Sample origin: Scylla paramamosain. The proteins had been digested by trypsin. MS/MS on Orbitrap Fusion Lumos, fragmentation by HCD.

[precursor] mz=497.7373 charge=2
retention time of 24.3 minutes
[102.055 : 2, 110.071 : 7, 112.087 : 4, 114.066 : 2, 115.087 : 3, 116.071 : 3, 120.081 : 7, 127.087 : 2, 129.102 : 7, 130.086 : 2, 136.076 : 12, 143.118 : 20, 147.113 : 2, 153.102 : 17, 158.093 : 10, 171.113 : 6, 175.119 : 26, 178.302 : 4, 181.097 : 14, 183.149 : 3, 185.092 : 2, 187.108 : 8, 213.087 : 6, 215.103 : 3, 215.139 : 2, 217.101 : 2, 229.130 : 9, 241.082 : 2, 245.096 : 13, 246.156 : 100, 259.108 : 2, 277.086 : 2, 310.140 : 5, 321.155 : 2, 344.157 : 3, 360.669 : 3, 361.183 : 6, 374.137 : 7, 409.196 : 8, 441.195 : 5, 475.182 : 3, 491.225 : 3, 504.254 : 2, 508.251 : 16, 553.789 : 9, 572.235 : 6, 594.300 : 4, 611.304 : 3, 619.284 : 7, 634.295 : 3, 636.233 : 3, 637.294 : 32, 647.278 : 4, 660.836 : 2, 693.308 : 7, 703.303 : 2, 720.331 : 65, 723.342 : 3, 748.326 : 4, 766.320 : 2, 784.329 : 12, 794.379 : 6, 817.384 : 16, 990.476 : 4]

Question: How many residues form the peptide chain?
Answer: It has 8 residues.

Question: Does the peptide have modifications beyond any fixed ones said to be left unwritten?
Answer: Yes, the following: oxidation on M3.

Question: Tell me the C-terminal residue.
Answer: R, arginine.

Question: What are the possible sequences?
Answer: IPM(ox)EFDAR
Estimated confidence: confident, 99%

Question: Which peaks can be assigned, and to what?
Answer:
y2 246.156
y6-CH4SO 720.331
y5 637.294
y1 175.119
y7-CH4SO 817.384
y4 508.251
PM(ox) internal 245.096
y6 784.329
y1-NH3 158.093
y2-NH3 229.130
y7-CH4SO²⁺ 409.196
immonium F 120.081
PM(ox)E internal 374.137
y5-H2O 619.284
y3 361.183
y7²⁺ 441.195
immonium R-NH3 112.087
b5 634.295
PM(ox)EFD internal 636.233
a2 183.149
y4-NH3 491.225
y3-NH3 344.157
PM(ox)-CO internal 217.101
y6-H2O 766.320
M(ox)E internal 277.086
immonium E 102.055

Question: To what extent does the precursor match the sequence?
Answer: The m/z should be 497.7368 in theory, so the error is +1.1 ppm.